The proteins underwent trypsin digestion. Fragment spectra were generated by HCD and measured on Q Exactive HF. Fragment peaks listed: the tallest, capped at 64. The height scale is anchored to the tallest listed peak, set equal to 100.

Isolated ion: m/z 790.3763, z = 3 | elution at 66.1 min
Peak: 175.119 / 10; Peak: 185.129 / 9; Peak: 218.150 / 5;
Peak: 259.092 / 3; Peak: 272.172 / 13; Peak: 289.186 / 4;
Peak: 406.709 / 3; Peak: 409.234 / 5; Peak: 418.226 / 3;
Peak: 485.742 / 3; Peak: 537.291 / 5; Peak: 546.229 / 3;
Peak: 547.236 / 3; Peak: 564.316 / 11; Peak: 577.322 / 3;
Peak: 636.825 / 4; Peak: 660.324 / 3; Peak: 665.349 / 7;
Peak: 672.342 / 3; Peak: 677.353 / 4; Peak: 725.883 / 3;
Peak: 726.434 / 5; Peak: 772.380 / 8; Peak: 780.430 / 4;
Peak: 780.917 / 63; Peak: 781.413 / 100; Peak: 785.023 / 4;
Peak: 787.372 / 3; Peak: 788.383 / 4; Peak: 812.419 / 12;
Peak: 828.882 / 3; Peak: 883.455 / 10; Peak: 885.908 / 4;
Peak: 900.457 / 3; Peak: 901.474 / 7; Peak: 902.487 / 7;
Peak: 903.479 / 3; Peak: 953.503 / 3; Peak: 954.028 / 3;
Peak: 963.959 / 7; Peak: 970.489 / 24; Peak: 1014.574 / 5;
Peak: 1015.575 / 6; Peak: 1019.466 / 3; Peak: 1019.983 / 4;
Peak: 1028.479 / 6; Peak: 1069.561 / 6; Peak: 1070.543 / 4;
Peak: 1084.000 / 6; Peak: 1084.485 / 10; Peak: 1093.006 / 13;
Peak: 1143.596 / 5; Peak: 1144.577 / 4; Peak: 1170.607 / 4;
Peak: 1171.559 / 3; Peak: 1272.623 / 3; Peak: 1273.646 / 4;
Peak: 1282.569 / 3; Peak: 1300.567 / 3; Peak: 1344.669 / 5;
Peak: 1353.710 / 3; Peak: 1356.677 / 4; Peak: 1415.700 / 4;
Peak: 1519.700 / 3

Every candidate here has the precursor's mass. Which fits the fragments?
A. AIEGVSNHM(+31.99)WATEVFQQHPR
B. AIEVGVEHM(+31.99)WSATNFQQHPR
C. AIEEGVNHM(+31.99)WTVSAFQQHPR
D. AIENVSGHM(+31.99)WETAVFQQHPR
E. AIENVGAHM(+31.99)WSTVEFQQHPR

C, namely AIEEGVNHM(+31.99)WTVSAFQQHPR. The b and y ion matches total 10 for A, 11 for B, 21 for C, 10 for D and 10 for E.

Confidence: very likely
Other contenders: AIEEGVNHMW(+31.99)TVSAFQQHPR (long shot)
Peak identities (best match): 175.12: y1 | 185.13: b2 | 272.17: y2 | 406.71: y6++ | 409.23: y3 | 485.74: y8++ | 537.29: y4 | 665.35: y5 | 812.42: y6 | 828.88: y13++ | 883.46: y7 | 885.91: y14++ | 963.96: y16++ | 970.49: y8 | 1019.47: y17-H2O++ | 1028.48: y17++ | 1069.56: y9 | 1084.00: y18-H2O++ | 1084.49: y18-NH3++ | 1093.01: y18++ | 1170.61: y10 | 1282.57: b11-H2O | 1300.57: b11 | 1356.68: y11 | 1519.70: y12